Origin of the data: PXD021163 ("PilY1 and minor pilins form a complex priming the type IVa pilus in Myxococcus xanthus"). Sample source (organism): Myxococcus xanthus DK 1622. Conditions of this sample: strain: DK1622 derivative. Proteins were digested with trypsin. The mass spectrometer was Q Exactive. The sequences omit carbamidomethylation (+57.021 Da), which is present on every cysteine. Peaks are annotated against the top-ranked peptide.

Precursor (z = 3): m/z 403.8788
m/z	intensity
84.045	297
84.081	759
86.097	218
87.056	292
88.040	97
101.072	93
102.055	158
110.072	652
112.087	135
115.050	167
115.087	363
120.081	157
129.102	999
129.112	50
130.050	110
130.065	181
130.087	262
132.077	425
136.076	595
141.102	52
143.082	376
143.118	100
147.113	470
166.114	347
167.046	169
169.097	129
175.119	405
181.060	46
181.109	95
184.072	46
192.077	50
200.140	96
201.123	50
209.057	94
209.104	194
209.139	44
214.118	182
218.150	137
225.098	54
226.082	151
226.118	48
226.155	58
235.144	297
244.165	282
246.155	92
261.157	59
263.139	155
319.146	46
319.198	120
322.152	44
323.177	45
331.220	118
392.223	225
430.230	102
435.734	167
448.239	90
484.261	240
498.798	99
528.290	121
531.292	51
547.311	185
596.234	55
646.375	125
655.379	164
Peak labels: [(147.113, "y1 +K"), (218.150, "y2 +A"), (319.198, "y3 +T"), (448.239, "y4 +E"), (547.311, "y5 +V"), (646.375, "y6 +V"), (392.223, "y7++ +H"), (435.734, "y8++ +S"), (484.261, "y9++ +P"), (323.177, "y9+++"), (129.102, "y1-H2O"), (130.087, "y1-NH3"), (200.140, "y2-H2O"), (201.123, "y2-NH3"), (430.230, "y4-H2O"), (225.098, "b2-H2O"), (226.082, "b2-NH3"), (322.152, "b3-H2O"), (87.056, "a1"), (84.045, "E-H2O immonium"), (84.081, "K-NH3 immonium"), (101.072, "Q immonium"), (102.055, "E immonium"), (110.072, "H immonium")]
Putative IDs:
* NQPSHVVETAK	99%
Modifications: none
Molecular formula: C51H84N16O18
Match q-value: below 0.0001
Source protein: Hydrolase, TatD family (MXAN_2806, Q1D8K0)
Measured neutral mass: 1208.615 Da